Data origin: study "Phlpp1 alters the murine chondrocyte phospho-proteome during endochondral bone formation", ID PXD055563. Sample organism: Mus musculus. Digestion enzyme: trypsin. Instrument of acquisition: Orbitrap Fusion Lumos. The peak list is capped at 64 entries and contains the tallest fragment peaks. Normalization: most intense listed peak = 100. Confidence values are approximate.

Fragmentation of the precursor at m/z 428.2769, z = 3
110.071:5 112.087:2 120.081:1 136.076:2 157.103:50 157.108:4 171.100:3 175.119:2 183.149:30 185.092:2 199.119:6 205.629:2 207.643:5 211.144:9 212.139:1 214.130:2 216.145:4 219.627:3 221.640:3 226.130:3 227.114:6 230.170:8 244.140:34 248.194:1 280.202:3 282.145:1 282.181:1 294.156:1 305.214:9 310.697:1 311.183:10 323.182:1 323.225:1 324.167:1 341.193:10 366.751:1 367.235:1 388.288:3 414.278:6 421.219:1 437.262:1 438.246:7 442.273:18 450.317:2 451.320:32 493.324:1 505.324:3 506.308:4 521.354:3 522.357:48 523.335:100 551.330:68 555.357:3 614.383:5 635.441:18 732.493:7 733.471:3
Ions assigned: 523.335 = a5, 551.330 = b5, 522.357 = y2, 244.140 = b2, 451.320 = y1, 183.149 = int. PI-CO, 635.441 = y3, 341.193 = b3, 305.214 = whole tag, 211.144 = int. PI, 732.493 = y4, 438.246 = b4, 227.114 = b2-NH3, 216.145 = a2, 171.100 = b3^2+, 226.130 = b2-H2O, 219.627 = b4^2+, 185.092 = int. SP, 112.087 = immonium R-NH3, 282.181 = int. PLA, 324.167 = b3-NH3, 282.145 = int. SPP, 366.751 = y4^2+, 323.182 = b3-H2O, 421.219 = b4-NH3
Rank 1: RSPPIPLAK[TMTpro] (firm, 99%)
PTMs: a TMTpro tag on K9 | Molecular formula: C53[13C]7H104N14[15N]2O14 | Mass error: -0.4 ppm | Intensity explained: 71% | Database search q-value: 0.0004 | Protein: Protein disulfide-isomerase A4 (Pdia4, P08003) | Residues: 219-227 | Organism: Mus musculus | Measured neutral mass: 1281.809 Da | Residues the ladder does not order: R1-S2